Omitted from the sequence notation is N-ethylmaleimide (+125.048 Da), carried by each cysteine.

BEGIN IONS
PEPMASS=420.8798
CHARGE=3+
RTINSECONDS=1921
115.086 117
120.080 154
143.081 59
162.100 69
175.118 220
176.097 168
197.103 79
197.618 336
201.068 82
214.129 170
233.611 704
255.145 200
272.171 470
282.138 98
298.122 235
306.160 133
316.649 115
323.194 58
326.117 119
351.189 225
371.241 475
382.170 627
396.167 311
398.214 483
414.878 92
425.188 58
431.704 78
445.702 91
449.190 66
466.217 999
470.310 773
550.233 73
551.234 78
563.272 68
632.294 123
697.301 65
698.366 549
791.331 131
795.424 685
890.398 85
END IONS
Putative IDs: {"GRHDPCVVPR": 0.99}
Modified residues: only the fixed ones
Molecular formula: C53H85N19O15S
Calculated mass: 1259.6193 Da
Matched intensity: 78%
Backbone bonds with an ion: 8 of 9
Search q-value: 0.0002
Precursor neutral mass: 1259.618 Da
Matched peaks:
175.118 y1+
272.171 y2+
371.241 y3+
470.310 y4+
698.366 y5+
795.424 y6+
398.214 y6++
214.129 b2+
351.189 b3+
176.097 b3++
466.217 b4+
233.611 b4++
563.272 b5+
282.138 b5++
791.331 b6+
396.167 b6++
890.398 b7+
445.702 b7++
255.145 y2-NH3+
197.103 b2-NH3+
449.190 b4-NH3+
323.194 a3+
414.878 precursor-H2O+++
298.122 internal-PC-CO
326.117 internal-PC
425.188 internal-PCV

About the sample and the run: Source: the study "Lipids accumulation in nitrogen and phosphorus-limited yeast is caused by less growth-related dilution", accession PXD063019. The study covers Yarrowia lipolytica and Rhodotorula toruloides. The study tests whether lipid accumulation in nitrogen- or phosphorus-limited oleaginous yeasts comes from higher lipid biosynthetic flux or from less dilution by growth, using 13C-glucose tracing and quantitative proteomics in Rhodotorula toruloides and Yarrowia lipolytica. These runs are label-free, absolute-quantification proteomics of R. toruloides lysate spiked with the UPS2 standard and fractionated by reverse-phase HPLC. Experimental condition: strain: IFO0880; material: cells; method: label-free data-dependent acquisition, Orbitrap Fusion Lumos. The proteins were cleaved with trypsin. MS/MS fragmentation: HCD.